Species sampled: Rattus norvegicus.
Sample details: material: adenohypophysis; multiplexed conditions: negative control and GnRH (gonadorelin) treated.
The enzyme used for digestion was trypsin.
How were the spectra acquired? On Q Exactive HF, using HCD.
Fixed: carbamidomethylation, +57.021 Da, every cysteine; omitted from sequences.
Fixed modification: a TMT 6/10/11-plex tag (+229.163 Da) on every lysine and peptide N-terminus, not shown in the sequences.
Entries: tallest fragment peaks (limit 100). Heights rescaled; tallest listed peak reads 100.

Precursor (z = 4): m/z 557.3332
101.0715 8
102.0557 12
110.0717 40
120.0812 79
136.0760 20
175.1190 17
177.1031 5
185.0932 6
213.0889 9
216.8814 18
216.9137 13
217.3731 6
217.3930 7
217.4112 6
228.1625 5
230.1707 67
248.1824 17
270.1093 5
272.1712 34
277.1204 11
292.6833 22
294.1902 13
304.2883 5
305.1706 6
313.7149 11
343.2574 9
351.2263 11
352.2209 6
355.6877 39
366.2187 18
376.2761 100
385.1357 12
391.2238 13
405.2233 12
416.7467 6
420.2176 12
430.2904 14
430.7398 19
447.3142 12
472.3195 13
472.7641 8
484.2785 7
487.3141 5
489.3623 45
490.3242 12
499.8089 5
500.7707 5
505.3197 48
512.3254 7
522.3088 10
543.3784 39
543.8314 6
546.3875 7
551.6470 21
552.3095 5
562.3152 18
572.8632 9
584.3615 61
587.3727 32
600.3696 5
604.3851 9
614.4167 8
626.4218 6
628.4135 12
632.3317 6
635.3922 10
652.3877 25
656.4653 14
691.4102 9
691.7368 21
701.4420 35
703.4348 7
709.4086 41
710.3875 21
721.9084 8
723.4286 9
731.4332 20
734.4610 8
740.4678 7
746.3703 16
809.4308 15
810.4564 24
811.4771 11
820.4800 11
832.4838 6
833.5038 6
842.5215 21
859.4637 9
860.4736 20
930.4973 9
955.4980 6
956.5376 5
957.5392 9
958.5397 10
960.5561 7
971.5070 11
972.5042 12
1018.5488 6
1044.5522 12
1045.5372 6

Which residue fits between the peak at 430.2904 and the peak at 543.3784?
The spacing comes out at 113.0880. That corresponds to leucine or isoleucine (L/I), residue mass 113.0841.

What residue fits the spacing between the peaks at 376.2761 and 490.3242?
The two peaks differ by 114.0481; this matches asparagine (N), residue mass 114.0429.

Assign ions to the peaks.
376.28: y1, 490.32: y2, 587.37: y3, 294.19: y3 2+, 971.51: y7, 721.91: y9 2+, 430.29: b2, 543.38: b3, 656.47: b4, 628.41: b7 2+, 820.48: b11 2+, 811.48: b11-H2O 2+, 860.47: b12-NH3 2+, 101.07: Q immonium, 230.17: whole tag, 972.50: y7 iso1

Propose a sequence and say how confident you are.
SLLIQNKPGDDPNK
Confidence: 0.99
Next best: none close
Probably co-isolated: LCENIANHLK/3 at m/z 557.32, with 489.36: y2, 626.42: y3, 632.33: b3, 740.47: y4, 746.37: b4, 859.46: b5, 930.50: b6